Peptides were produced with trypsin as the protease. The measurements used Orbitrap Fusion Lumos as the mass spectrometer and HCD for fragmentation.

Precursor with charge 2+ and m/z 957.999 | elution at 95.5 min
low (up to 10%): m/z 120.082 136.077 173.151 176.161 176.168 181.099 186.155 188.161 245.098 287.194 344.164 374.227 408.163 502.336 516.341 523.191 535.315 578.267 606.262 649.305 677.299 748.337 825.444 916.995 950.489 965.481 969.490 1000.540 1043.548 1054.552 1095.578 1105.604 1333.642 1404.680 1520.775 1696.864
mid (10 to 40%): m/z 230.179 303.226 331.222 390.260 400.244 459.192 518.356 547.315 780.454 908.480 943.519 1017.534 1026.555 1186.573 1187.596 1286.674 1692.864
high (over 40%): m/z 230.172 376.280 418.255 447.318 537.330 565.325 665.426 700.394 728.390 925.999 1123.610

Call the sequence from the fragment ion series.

The 2+ precursor at m/z 957.999 corresponds to a neutral mass of 1913.983 Da.

y series from the C-terminal end, starting value H2O + H+ (19.018):
y1 376.280: +357.262 = K(+229.16)
y2 447.318: +71.038 = A
y3 518.356: +71.038 = A
y4 665.426: +147.070 = F
y5 780.454: +115.028 = D
y6 943.519: +163.065 = Y
From the last y ion to the intact peptide (MH+): 971.47 = an unassigned stretch

From the N-terminus, the b series, with one proton (1.007) as its origin:
b1 331.222: +330.215 = T with the terminal +229.16
b2 418.255: +87.033 = S
b3 565.325: +147.070 = F
b4 728.390: +163.065 = Y
b5 825.444: +97.054 = P

b 825.444 plus y 943.519 differs from the neutral mass plus two protons by 147.04 = M(+15.99)

The peptide in the match is (+229.16)-TSFYPM(+15.99)YDFAAK(+229.16), at 1913.964 Da by calculation.

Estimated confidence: 98%
Peak annotations: 1123.610 [y8-64], 565.325 [b3], 728.390 [b4], 700.394 [a4], 537.330 [a3], 230.172 [intact tag], 665.426 [y4], 418.255 [b2], 925.999 [precursor-64^2+], 447.318 [y2], 376.280 [y1], 518.356 [y3], 331.222 [b1], 1186.573 [b8-64], 780.454 [y5], 943.519 [y6], 1286.674 [y9-64], 1026.555 [y7-64], 547.315 [b3-18], 303.226 [a1], 390.260 [a2], 908.480 [b6-64], 400.244 [b2-18], 1333.642 [y9-17], 245.098 [int PM(+15.99)], 1404.680 [b10-64], 136.077 [Y immonium], 523.191 [int PM(+15.99)YD], 1520.775 [y11-64], 120.082 [F immonium], 408.163 [int YPM(+15.99)], 825.444 [b5]